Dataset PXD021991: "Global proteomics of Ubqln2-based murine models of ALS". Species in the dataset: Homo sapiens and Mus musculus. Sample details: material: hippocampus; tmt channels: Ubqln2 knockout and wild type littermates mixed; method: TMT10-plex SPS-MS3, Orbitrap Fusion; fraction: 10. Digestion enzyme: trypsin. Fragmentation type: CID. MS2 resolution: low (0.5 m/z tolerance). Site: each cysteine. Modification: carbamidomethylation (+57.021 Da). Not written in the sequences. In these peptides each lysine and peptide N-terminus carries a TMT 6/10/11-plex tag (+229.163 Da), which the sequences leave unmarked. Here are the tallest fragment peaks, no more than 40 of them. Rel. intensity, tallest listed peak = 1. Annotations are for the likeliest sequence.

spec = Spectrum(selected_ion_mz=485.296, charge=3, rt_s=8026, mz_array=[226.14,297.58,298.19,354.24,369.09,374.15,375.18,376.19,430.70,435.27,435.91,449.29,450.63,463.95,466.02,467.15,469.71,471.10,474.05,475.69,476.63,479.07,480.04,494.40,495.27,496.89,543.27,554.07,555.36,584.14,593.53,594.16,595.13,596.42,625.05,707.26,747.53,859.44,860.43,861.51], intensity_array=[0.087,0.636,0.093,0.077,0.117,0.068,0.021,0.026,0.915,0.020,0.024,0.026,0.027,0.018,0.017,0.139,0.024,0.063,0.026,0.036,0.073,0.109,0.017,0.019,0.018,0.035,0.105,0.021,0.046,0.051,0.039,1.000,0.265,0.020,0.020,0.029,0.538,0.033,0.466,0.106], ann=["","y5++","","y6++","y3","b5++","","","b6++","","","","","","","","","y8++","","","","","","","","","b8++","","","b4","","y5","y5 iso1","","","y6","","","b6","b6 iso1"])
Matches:
#1 LIGAYLPQPPR - high, 99%
Formula: C66[13C]4H113N16[15N]O16; Theoretical neutral mass: 1452.8656 Da; Matched intensity: 71%; Bonds covered: 5 of 10; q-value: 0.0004; Order taken from the database: L1-G3, P7-Q8, P9-R11